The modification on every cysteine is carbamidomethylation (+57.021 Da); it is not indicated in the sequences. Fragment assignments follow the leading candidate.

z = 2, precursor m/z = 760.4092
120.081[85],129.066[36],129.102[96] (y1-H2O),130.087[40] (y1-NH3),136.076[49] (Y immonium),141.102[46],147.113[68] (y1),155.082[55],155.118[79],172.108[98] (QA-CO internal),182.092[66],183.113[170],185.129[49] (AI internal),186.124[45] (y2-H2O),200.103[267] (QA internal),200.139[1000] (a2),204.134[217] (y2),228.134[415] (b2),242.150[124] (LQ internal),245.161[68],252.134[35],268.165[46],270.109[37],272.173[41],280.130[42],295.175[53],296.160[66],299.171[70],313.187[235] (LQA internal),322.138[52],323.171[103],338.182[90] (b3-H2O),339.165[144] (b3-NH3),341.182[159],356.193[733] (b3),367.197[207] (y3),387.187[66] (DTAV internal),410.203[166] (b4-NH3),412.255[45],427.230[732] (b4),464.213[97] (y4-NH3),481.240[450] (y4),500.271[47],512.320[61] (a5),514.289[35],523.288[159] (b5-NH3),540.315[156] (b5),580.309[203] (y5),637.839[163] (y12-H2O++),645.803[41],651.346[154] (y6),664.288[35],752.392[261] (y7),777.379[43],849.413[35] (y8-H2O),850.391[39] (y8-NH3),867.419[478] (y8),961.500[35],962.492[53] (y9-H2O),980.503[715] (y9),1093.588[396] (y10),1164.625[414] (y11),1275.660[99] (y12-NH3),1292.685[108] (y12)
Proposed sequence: NLQAIIDTAVNYGK (99%)
Intensity explained: 85%
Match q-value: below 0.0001
Source protein: Uncharacterized protein (NEMVEDRAFT_v1g180953, A7RQZ2)
Position in protein: 61-74
Taxon: Nematostella vectensis
Measured neutral mass: 1518.804 Da

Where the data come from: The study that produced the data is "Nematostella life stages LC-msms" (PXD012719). Derived from Nematostella vectensis. Digestion protease: trypsin. Fragmentation: HCD; instrument: Q Exactive.